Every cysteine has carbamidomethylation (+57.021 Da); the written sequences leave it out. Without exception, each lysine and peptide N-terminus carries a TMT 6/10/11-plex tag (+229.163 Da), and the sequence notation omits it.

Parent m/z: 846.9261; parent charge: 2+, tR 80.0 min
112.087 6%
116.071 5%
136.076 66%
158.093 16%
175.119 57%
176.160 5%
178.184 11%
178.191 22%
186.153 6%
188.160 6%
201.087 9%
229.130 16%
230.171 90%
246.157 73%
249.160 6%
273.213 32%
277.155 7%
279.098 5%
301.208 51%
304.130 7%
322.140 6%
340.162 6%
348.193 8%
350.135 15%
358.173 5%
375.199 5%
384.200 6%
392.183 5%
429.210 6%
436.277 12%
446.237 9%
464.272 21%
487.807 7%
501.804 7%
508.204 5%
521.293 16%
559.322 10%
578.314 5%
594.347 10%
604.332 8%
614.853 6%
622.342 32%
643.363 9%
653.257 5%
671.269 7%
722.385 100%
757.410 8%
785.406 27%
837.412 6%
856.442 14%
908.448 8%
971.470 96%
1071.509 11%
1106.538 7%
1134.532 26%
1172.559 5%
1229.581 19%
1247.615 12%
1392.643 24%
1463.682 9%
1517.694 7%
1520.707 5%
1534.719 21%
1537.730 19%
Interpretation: AYGTYADYLAEAR
Confidence in the match: 0.99
Monoisotopic mass: 1691.8358 Da | Mass error: +1.1 ppm | Intensity explained: 84% | Backbone bonds with an ion: 12 of 12 | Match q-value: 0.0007 | From protein: COP9 signalosome complex subunit 7a (COPS7A, Q9UBW8) | Organism: Homo sapiens | Observed mass: 1691.838 Da
Peaks accounted for: 175.119: y1; 246.157: y2; 375.199: y3; 446.237: y4; 559.322: y5; 722.385: y6; 837.412: y7; 908.448: y8; 1071.509: y9; 1172.559: y10; 1229.581: y11; 1392.643: y12; 301.208: b1; 464.272: b2; 521.293: b3; 622.342: b4; 785.406: b5; 856.442: b6; 971.470: b7; 1134.532: b8; 1247.615: b9; 158.093: y1-17; 229.130: y2-17; 358.173: y3-17; 429.210: y4-17; 604.332: b4-18; 273.213: a1; 436.277: a2; 594.347: a4; 757.410: a5; 1106.538: a8; 201.087: internal AE; 249.160: internal YL-28; 277.155: internal YL; 279.098: internal DY; 304.130: internal YGT-18; 322.140: internal YGT; 348.193: internal YLA; 350.135: internal YAD; 392.183: internal DYL; 112.087: Imm-R-17; 136.076: Imm-Y; 230.171: whole tag

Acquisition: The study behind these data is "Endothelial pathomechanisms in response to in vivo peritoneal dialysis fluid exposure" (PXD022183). Sampled organism(s): Homo sapiens. Digest: trypsin. Tandem mass spectra were obtained on Q Exactive by means of HCD fragmentation.